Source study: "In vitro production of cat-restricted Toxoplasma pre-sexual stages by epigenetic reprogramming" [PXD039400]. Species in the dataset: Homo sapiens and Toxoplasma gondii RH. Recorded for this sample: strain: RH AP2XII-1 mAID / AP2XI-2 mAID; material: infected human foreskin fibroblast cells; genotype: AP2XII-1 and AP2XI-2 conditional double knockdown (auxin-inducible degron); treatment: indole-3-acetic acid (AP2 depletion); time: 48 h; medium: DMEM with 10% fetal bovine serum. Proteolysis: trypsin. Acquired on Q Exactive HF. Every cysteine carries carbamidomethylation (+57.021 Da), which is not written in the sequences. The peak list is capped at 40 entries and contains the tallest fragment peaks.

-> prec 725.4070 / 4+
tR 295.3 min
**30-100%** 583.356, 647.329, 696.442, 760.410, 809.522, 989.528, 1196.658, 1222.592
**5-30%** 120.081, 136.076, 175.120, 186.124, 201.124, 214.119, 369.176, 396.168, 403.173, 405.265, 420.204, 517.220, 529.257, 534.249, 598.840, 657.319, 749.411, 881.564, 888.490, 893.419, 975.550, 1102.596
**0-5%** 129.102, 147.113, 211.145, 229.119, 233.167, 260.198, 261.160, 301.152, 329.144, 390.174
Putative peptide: RALLEILAASSEFSTLPLRPGEEGTLK, probability 90%
Elemental formula: C129H216N34O41
Precursor error: +4.4 ppm
Matched intensity: 42%
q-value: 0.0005
Protein: Putative activating signal cointegrator 1 complex subunit 3 family 1 ASCC3L1 (BN1205_063760, A0A125YK31)
Residues: 1906-1932
Measured neutral mass: 2897.599 Da
Assigned peaks:
696.442 → b6
1196.658 → y11
809.522 → b7
583.356 → b5
749.411 → y14^2+
120.081 → immonium F
598.840 → y11^2+
405.265 → b7^2+
201.124 → y4-NH3^2+
129.102 → y1-H2O
260.198 → y2
147.113 → y1
211.145 → int(LP)